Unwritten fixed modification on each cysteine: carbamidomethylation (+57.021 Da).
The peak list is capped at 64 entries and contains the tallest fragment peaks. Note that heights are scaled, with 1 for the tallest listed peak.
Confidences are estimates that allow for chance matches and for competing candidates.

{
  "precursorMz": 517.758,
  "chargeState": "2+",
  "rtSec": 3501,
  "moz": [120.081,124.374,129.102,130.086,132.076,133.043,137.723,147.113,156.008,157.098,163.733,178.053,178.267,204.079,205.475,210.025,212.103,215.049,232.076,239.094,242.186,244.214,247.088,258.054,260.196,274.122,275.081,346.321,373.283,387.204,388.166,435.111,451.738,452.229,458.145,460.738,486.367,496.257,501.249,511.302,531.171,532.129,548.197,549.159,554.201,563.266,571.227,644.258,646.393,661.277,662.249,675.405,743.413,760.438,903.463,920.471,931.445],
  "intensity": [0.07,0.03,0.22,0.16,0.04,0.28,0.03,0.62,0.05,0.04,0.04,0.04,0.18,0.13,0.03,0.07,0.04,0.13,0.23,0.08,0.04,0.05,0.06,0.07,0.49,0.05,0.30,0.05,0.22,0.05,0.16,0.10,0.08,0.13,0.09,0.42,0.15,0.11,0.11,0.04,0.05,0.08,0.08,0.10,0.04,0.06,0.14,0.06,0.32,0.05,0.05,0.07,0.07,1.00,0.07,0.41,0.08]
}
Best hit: (+43.01)-ACNCLLLK [fair]
Measured neutral mass: 1033.501 Da
Ion assignments: y1 at 147.113; y2 at 260.196; y3 at 373.283; y4 at 486.367; y5 at 646.393; y6 at 760.438; y7 at 920.471; y7++ at 460.738; b2 at 275.081; b4 at 549.159; b5 at 662.249; y1-H2O at 129.102; y1-NH3 at 130.086; y2-H2O at 242.186; y6-NH3 at 743.413; y7-NH3++ at 452.229; b4-NH3 at 532.129; a2 at 247.088; int(CL) at 274.122; int(CLL) at 387.204; int(NCL) at 388.166; int(CNC) at 435.111; int(NCLL) at 501.249; int(CNCL) at 548.197; imm C(cam) at 133.043

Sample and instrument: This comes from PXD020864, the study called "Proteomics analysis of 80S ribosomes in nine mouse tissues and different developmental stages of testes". The sample material stems from Mus musculus. Sample conditions: material: brain; time: adult; extract: 80S ribosome (monosome) proteins. Peptides were produced with trypsin as the protease. Precursors were fragmented using HCD; instrument: Orbitrap Fusion Lumos.